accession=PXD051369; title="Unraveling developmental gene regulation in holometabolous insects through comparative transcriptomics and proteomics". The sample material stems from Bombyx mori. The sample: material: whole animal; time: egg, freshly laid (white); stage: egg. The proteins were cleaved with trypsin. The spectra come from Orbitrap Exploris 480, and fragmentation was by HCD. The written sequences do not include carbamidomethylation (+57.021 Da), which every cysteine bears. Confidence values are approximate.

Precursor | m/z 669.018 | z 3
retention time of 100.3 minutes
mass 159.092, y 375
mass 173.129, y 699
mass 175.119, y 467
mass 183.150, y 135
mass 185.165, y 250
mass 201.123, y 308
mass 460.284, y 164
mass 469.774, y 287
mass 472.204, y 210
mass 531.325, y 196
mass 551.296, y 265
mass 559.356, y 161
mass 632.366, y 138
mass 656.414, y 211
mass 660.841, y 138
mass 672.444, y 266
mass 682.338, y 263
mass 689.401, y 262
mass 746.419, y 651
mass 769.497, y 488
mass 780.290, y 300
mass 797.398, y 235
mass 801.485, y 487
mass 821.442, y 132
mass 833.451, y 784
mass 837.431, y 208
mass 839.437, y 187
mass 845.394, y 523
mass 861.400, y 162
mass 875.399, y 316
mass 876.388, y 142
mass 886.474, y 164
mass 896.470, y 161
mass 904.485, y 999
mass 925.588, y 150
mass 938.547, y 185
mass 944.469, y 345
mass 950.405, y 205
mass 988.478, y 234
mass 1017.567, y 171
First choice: SLSECGLQLIASGGTATALR
Assignment confidence: 99%
Modified residues: only the fixed ones
Monoisotopic mass: 2004.0310 Da
Intensity explained: 46%
From protein: Bifunctional purine biosynthesis protein ATIC (A0A8R2HNV9)
Protein positions: 24-43
Taxon: Bombyx mori
Residues the ladder does not order: S1-L2, S3-Q8, T17-L19
Fragment assignments: 904.485 y10+, 833.451 y9+, 173.129 a2+, 746.419 y8+, 175.119 y1+, 875.399 b8+, 201.123 b2+, 689.401 y7+, 988.478 b9+, 531.325 y5+, 1017.567 y11+, 460.284 y4+, 886.474 y10-H2O+, 632.366 y6+